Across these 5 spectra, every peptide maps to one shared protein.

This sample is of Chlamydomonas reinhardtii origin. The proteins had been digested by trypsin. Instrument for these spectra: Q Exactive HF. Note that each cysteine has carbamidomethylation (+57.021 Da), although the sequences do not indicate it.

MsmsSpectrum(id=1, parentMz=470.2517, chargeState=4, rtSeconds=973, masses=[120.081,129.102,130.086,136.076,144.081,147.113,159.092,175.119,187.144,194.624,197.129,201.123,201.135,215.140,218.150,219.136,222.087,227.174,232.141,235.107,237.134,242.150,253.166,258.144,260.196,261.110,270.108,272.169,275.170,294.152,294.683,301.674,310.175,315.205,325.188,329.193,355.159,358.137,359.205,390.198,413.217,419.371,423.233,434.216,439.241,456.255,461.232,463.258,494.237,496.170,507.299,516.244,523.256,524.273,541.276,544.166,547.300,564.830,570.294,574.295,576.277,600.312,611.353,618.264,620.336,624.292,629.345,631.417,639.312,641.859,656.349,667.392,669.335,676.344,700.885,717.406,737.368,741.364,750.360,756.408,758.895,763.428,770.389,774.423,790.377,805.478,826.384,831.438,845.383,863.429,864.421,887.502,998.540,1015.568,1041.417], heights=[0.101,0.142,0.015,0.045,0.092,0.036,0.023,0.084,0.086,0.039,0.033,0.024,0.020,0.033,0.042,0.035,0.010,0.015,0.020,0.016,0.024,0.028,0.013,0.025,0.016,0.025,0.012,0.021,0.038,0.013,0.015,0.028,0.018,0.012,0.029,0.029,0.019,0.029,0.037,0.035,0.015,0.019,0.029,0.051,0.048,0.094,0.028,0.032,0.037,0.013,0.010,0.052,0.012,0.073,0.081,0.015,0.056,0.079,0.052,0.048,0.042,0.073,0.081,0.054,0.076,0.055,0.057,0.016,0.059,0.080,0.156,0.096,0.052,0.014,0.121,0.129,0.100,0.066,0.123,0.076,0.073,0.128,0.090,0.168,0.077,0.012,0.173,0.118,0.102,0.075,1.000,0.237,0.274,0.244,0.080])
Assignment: FSKDGSQLQLTAVDGRR, 0.99
Ion assignments: 120.081 [Imm-F]; 130.086 [y3 3+]; 175.119 [y1]; 194.624 [y3 2+]; 235.107 [b2]; 301.674 [y5 2+]; 564.830 [y10 2+]; 620.336 [y11-NH3 2+]; 656.349 [y6-NH3]; 700.885 [y13 2+]; 737.368 [b14-NH3 2+]; 756.408 [y7-H2O]; 774.423 [y7]; 863.429 [b8]; 887.502 [y8]; 998.540 [y9-NH3]; 1015.568 [y9]

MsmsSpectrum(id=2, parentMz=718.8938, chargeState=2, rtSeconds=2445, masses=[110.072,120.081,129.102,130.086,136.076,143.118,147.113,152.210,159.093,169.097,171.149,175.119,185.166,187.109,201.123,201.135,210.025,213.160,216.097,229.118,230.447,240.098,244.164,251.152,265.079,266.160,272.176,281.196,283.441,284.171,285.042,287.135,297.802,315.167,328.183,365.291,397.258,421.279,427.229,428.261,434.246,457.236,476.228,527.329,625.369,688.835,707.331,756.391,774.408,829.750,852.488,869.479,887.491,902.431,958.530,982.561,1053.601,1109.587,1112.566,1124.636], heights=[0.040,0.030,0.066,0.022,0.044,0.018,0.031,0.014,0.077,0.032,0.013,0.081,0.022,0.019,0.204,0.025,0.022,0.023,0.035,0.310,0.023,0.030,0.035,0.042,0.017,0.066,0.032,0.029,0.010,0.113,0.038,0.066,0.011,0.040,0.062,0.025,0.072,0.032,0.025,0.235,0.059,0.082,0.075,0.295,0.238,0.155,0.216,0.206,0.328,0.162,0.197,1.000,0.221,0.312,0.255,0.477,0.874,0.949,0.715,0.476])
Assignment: DLVEQNIDILHK, 0.99
Ion assignments: 110.072 [Imm-H]; 129.102 [y1-H2O]; 130.086 [y1-NH3]; 147.113 [y1]; 201.123 [a2]; 229.118 [b2]; 266.160 [y2-H2O]; 284.171 [y2]; 328.183 [b3]; 397.258 [y3]; 457.236 [b4]; 625.369 [y5]; 852.488 [y7]; 1109.587 [y9]

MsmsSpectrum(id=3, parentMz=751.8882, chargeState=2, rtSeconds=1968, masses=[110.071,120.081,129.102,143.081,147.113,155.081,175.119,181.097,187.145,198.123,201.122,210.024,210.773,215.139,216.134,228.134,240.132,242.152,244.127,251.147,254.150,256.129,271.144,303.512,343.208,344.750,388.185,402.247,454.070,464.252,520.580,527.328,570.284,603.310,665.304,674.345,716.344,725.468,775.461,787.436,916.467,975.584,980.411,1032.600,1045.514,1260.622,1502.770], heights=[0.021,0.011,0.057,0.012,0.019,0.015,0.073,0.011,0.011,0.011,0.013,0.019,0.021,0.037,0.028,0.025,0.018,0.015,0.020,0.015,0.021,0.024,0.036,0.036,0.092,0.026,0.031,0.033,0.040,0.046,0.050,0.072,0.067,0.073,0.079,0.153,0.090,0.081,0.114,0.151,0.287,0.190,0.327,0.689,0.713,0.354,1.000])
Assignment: EISKEEIADALER, 0.99
Ion assignments: 175.119 [y1]; 215.139 [a2]; 570.284 [b5-NH3]; 603.310 [y5]; 674.345 [y6]; 716.344 [b6]; 787.436 [y7]; 916.467 [y8]; 1045.514 [y9]; 1260.622 [y11]; 1502.770 [precursor]

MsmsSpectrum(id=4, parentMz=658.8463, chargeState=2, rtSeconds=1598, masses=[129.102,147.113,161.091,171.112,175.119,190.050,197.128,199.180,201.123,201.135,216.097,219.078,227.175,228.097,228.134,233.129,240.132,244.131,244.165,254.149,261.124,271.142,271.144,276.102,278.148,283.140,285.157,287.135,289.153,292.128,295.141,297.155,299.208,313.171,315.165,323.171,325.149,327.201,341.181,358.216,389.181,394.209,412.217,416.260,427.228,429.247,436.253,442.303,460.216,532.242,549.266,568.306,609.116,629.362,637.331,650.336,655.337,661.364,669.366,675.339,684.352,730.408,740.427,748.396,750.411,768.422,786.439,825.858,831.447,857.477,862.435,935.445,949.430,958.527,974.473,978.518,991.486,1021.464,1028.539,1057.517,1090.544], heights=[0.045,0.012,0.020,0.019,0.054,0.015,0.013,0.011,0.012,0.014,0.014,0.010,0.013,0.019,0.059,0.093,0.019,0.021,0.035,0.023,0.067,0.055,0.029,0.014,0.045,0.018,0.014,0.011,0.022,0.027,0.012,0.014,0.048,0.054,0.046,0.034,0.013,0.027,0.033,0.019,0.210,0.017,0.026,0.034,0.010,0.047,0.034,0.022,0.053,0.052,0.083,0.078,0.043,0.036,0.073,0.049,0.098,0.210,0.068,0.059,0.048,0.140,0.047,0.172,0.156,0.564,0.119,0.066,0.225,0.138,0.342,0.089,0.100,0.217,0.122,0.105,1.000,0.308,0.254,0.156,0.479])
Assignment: KDAPGVSIPYQAA, 0.99
Ion assignments: 161.091 [y2]; 244.131 [b2]; 254.149 [PGV internal]; 271.142 [y3-H2O]; 289.153 [y3]; 297.155 [b3-H2O]; 315.165 [b3]; 341.181 [PGVS internal]; 389.181 [PYQ internal]; 394.209 [b4-H2O]; 412.217 [b4]; 460.216 [PYQA internal]; 532.242 [y5-NH3]; 549.266 [y5]; 568.306 [b6]; 637.331 [b7-H2O]; 650.336 [precursor-NH3 2+]; 655.337 [b7]; 740.427 [a8]; 750.411 [b8-H2O]; 768.422 [b8]; 1028.539 [b10]

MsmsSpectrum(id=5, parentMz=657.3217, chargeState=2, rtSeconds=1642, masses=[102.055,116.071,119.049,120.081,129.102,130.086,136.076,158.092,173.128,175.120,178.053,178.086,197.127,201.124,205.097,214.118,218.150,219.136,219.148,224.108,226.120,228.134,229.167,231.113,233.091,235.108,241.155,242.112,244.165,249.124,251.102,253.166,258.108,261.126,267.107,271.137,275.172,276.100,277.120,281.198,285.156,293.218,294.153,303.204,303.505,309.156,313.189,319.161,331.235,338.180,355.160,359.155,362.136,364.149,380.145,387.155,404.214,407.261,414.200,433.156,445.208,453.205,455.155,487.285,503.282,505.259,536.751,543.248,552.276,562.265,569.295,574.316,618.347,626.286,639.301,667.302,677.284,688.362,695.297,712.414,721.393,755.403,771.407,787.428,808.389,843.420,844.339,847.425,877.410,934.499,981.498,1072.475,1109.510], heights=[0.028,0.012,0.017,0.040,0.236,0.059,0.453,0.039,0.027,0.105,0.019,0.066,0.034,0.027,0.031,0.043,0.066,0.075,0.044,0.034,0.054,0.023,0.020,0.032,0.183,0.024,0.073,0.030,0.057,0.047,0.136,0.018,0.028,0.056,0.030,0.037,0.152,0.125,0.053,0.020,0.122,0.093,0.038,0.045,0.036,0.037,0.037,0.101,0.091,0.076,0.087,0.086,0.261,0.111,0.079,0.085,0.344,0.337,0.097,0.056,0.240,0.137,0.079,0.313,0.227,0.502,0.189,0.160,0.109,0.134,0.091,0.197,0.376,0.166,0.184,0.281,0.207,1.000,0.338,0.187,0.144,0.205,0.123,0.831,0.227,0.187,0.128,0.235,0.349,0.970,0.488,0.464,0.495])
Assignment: YSEFVNAVEAGK, 0.98
Ion assignments: 102.055 [Imm-E]; 120.081 [Imm-F]; 129.102 [y1-H2O]; 130.086 [y1-NH3]; 136.076 [Imm-Y]; 233.091 [b2-H2O]; 251.102 [b2]; 258.108 [EAG internal]; 275.172 [y3]; 285.156 [VNA internal]; 362.136 [b3-H2O]; 364.149 [SEF internal]; 380.145 [b3]; 404.214 [y4]; 414.200 [NAVE internal]; 503.282 [y5]; 574.316 [y6]; 626.286 [b5]; 688.362 [y7]; 787.428 [y8]; 934.499 [y9]

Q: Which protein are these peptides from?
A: AAA+ ATPase domain-containing protein (CHLRE_12g485800v5, A8IL08).

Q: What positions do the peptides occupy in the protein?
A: YSEFVNAVEAGK (133-144), FSKDGSQLQLTAVDGRR (150-166), EISKEEIADALER (487-499), DLVEQNIDILHK (673-684), KDAPGVSIPYQAA (715-727).

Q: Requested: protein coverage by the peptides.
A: 9%, that is 67 of 727 residues.